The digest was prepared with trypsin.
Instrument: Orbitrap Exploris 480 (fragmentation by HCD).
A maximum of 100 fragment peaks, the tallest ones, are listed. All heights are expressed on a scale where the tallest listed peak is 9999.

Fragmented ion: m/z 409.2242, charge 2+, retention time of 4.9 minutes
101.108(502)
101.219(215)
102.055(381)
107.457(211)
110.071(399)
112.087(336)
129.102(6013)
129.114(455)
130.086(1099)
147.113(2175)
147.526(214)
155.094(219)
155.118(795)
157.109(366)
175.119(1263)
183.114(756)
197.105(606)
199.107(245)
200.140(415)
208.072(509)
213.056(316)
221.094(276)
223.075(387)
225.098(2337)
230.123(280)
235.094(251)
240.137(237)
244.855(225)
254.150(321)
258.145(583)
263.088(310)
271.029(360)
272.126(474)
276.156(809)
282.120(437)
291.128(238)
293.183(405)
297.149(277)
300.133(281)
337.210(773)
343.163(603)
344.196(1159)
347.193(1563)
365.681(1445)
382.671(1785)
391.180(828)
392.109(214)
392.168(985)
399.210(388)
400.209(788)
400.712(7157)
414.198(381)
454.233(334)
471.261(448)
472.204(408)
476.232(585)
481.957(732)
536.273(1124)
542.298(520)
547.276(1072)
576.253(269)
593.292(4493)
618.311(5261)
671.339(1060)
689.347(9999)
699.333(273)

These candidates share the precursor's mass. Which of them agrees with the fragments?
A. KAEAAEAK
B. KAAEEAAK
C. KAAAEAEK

C
In terms of matched b and y ions, the counts are 7 for A, 6 for B and 11 for C.

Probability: 0.99
Annotation: 101.11: a1, 102.06: Imm-E, 129.10: y1-18, 130.09: y1-17, 147.11: y1, 183.11: b2-17, 200.14: b2, 254.15: b3-17, 258.15: y2-18, 272.13: int AAE, 276.16: y2, 343.16: int AAAE, 347.19: y3, 400.71: precursor-17^2, 454.23: b5-17, 471.26: b5, 476.23: y4, 542.30: b6, 547.28: y5, 618.31: y6, 671.34: b7, 689.35: y7